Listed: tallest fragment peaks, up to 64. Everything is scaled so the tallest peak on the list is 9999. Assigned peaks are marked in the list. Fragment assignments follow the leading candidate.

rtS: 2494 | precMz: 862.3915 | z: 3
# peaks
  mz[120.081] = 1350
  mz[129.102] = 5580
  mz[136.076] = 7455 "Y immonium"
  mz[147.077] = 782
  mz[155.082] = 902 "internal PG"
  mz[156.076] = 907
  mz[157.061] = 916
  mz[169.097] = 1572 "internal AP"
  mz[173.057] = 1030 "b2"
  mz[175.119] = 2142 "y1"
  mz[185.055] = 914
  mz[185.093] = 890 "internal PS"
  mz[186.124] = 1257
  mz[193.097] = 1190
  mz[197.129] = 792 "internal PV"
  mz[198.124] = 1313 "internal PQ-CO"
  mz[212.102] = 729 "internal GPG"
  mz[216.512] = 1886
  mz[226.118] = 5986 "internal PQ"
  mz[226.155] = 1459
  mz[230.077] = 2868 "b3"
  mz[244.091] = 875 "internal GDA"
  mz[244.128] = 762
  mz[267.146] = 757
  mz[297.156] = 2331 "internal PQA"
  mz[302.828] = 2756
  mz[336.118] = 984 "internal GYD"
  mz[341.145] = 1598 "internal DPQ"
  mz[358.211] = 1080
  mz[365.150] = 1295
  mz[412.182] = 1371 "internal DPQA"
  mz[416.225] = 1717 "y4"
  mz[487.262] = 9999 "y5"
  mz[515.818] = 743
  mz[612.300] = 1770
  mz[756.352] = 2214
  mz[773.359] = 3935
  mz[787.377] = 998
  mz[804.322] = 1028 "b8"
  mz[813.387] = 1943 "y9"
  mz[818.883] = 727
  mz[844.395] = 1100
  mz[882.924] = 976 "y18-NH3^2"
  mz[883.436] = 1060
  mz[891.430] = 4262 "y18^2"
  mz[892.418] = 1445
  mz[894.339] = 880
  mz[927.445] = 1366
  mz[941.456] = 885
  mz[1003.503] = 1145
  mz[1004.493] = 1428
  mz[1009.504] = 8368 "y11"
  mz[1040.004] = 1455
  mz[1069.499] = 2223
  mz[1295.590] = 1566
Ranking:
#1 DGGYDPQAPPGSRYDPVGPGDAPSGR 90%
PTMs: none
Chemical formula: C110H161N33O40
Intensity explained: 56%
Residues the ladder does not order: D1-G2, Y4-A8, P9-D15, P16-V17, G18-D21, P23-G25

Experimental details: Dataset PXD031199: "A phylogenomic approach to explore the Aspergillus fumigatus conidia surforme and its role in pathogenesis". Recorded for this sample: material: conidial surface peptides (trypsin shaving); medium: potato dextrose agar. The protein sample was treated with trypsin for digestion. MS instrument: Q Exactive HF.